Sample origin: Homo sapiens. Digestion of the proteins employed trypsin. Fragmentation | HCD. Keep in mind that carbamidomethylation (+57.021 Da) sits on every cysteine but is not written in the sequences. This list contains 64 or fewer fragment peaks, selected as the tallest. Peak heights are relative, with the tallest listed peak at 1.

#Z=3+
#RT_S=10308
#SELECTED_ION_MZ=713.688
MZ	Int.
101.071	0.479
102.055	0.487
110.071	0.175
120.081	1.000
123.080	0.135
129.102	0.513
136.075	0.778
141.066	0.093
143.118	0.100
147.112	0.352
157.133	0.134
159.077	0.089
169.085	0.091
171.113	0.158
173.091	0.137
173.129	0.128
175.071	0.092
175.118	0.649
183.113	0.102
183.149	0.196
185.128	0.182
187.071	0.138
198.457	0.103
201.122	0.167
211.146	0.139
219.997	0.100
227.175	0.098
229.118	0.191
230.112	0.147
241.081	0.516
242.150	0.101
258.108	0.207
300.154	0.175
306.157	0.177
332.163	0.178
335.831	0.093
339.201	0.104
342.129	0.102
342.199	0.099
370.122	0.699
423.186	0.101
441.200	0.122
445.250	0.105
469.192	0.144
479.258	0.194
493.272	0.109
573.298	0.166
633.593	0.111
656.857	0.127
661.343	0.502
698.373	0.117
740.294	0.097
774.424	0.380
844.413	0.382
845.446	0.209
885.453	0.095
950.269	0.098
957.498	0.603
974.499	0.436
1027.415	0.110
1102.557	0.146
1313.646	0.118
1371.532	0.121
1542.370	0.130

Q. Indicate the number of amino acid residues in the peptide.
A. The peptide has 18 residues.

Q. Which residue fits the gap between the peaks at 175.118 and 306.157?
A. The difference is 131.039, which corresponds to methionine (M), residue mass 131.040.

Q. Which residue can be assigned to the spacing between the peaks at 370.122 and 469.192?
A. Taking the difference yields 99.070, in agreement with valine (V), residue mass 99.068.

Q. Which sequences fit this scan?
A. (pyro)-QEEVEQTPLQEALNQLMR
Certainty: 99%

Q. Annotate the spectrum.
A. [(175.118, "y1"), (306.157, "y2"), (661.343, "y5"), (774.424, "y6"), (845.446, "y7"), (974.499, "y8"), (1102.557, "y9"), (656.857, "y11²⁺"), (885.453, "y15²⁺"), (241.081, "b2"), (370.122, "b3"), (469.192, "b4"), (698.373, "y12-H2O²⁺"), (342.129, "a3"), (339.201, "internal PLQ"), (101.071, "imm. Q"), (102.055, "imm. E")]

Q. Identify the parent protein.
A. Bromodomain-containing protein 7 (BRD7, Q9NPI1), residues 128 to 145.

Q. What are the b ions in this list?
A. b2, b3 and b4.

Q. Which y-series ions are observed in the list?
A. y1, y2, y5, y6, y7, y8, y9, y11 and y15.